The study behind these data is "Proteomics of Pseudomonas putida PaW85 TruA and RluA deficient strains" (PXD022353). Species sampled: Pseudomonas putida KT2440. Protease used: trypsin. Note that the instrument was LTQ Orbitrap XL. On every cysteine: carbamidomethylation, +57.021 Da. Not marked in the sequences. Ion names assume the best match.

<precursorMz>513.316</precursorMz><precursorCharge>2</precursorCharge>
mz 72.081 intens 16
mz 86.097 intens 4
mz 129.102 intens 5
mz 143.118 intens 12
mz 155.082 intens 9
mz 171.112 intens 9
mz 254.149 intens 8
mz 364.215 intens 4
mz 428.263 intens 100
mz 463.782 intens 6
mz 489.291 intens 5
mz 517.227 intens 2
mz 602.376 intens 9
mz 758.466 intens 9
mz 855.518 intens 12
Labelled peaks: 72.081: Imm-V | 86.097: Imm-L/I | 129.102: y1-H2O | 143.118: a2 | 155.082: internal PG | 171.112: b2 | 254.149: internal PGV | 428.263: y7^2 | 463.782: y8^2 | 489.291: y3 | 602.376: y4 | 758.466: y6 | 855.518: y7
Sequences that fit:
1. VAPGVIWRK [high, 99%]
Calculated monoisotopic mass: 1024.6182 Da
Intensity explained: 97%
Cleavages seen: 5 of 8
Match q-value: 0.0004
From protein: ATP synthase subunit alpha (atpA, Q88BX2)
Observed mass: 1024.617 Da
Order not fixed by the main ion series: G4-V5, W7-K9